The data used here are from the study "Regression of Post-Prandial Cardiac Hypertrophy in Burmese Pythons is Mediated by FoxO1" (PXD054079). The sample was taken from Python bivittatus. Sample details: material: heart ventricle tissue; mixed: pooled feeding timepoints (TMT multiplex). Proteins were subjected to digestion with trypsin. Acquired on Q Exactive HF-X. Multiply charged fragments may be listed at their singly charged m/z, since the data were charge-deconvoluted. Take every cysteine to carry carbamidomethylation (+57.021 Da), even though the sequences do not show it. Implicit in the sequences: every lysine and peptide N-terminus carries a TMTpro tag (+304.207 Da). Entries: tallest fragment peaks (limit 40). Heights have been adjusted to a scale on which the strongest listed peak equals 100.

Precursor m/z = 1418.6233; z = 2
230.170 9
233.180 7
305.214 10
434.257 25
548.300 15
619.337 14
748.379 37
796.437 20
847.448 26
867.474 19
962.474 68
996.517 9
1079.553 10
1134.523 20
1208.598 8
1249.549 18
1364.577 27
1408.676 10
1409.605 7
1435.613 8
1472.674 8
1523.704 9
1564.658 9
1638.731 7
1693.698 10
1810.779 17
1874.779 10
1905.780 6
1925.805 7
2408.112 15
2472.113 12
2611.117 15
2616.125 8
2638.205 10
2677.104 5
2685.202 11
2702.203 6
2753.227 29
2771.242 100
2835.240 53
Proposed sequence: ENAEVDGDDDAEEM[Oxidation]EAKTED - confident
Modified residues: oxidation on M14
Precursor error: -1.9 ppm
Explained intensity: 61%
Cleavages seen: 15 of 19
Protein: Eukaryotic translation initiation factor 2 subunit 1 (EIF2S1, A0A9F2NQ43)
Position in protein: 296-315
Precursor neutral mass: 2835.232 Da
Order not fixed by the main ion series: G7-D8, K17-D20
Assigned peaks: 962.47 (b6), 748.38 (b4), 1364.58 (b10), 847.45 (b5), 434.26 (b1), 1134.52 (b8), 796.44 (y4), 867.47 (y5), 1249.55 (b9), 1810.78 (y14-CH4SO), 548.30 (b2), 619.34 (b3), 2685.20 (b19-H2O), 1408.68 (y10-CH4SO), 1874.78 (y14), 305.21 (intact tag), 1079.55 (y7-CH4SO), 1693.70 (b13), 1564.66 (b12), 1523.70 (y11-CH4SO), 996.52 (y6), 1472.67 (y10), 1208.60 (y8-CH4SO), 1435.61 (b11), 1638.73 (y12-CH4SO), 1925.81 (y15-CH4SO), 1905.78 (b15-CH4SO)